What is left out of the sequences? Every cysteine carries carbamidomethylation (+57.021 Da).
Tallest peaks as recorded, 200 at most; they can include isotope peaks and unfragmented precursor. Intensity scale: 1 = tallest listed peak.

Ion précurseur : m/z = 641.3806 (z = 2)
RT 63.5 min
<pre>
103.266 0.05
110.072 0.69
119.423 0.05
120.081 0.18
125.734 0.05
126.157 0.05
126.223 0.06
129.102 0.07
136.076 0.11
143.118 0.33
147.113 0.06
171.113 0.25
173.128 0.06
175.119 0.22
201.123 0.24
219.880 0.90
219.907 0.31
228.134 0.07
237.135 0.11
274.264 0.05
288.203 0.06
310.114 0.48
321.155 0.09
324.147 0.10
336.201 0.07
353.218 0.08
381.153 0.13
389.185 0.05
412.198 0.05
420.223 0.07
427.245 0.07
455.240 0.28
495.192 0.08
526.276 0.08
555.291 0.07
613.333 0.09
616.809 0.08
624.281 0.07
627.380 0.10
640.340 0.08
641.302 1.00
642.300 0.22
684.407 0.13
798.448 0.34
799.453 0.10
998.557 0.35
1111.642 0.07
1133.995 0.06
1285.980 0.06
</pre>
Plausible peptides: {"AVLSLNGPLELR": "secure"}
PTMs: none; Elemental formula: C57H100N16O17; Precursor error: +1.1 ppm; Share of listed intensity explained: 24%; Backbone bonds with an ion: 7 of 11; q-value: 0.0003; Neutral mass: 1280.747 Da; Order taken from the database: A1-V2, S4-L5, P8-E10
Ions assigned:
- 143.12: a2+
- 171.11: b2+
- 175.12: y1+
- 288.20: y2+
- 353.22: b4-H2O+
- 627.38: y5+
- 684.41: y6+
- 798.45: y7+
- 799.45: y7+ 13C
- 998.56: y9+
- 1111.64: y10+

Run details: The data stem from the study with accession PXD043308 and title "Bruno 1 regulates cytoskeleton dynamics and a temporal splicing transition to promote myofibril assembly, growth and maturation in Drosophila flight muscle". Species of origin: Drosophila melanogaster. Sample conditions: material: flight muscle. Digest: trypsin. Which instrument and fragmentation? Q Exactive HF and HCD.